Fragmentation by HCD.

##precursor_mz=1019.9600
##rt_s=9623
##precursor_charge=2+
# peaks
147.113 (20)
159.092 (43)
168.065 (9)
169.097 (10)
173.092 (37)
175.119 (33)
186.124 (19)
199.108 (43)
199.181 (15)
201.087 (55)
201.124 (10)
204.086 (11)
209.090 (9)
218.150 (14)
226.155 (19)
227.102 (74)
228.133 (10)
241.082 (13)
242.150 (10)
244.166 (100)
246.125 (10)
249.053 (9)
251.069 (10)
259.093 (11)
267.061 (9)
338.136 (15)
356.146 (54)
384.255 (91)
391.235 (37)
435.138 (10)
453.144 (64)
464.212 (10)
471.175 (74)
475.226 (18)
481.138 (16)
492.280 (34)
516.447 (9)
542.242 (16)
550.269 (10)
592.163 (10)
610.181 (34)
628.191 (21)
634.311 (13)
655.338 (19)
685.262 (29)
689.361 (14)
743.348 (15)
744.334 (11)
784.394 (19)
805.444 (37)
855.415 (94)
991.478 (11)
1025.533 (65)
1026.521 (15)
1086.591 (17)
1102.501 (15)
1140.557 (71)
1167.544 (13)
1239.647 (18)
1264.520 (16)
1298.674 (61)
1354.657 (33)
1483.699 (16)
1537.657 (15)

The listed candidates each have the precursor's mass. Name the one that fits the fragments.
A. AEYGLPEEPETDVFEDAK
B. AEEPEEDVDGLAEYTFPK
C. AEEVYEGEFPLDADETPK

Option B: AEEPEEDVDGLAEYTFPK. Number of matched b and y ions: 3 for A, 13 for B and 4 for C.

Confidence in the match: 99%
Interpreted peaks:
147.11 y1 +K
244.17 y2 +P
391.24 y3 +F
492.28 y4 +T
655.34 y5 +Y
784.39 y6 +E
855.42 y7 +A
1025.53 y9 +GL
1140.56 y10 +D
1354.66 y12 +DV
1483.70 y13 +E
201.09 b2 +AE
685.26 b6
226.16 y2-H2O
173.09 a2
242.15 int GLA
338.14 int EEP-H2O
356.15 int EEP
471.18 int PEED